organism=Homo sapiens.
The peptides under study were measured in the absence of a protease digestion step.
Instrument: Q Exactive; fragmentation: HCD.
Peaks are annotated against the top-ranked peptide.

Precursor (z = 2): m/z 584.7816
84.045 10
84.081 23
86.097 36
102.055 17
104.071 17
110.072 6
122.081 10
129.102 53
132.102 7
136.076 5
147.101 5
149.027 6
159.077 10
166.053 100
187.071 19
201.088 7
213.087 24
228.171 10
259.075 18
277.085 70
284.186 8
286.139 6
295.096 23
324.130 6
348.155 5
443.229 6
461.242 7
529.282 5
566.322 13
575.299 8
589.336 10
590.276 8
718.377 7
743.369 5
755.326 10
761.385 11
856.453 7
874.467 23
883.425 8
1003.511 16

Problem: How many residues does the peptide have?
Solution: Residue count: 10.

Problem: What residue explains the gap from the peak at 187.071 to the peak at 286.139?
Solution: That is a gap of 99.068, so it matches valine (V) (residue mass 99.068).

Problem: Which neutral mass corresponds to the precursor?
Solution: The expression (m/z − 1.00728) × 2 evaluates to 1167.549 Da.

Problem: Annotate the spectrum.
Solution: 166.053 y1, 295.096 y2, 755.326 y6, 883.425 y7, 187.071 b2, 286.139 b3, 761.385 b7, 874.467 b8, 1003.511 b9, 277.085 y2-H2O, 743.369 b7-H2O, 856.453 b8-H2O, 159.077 a2, 228.171 int(VK), 348.155 int(PYS), 461.242 int(PYSI), 84.045 E-H2O immonium, 84.081 K-NH3 immonium, 86.097 L/I immonium, 102.055 E immonium, 136.076 Y immonium

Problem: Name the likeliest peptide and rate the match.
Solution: GEVKPYSIEM[Oxidation]
How sure: 99%
Other contenders: n/a

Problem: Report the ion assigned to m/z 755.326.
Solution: The ion at m/z 755.326 is y6, corresponding to the last 6 residues (PYSIEM), charge 1+.

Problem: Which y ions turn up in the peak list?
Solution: y1, y2, y6 and y7.

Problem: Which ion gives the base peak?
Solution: Ion y1 is the peak at m/z 166.053: the last residue (M), charge 1+.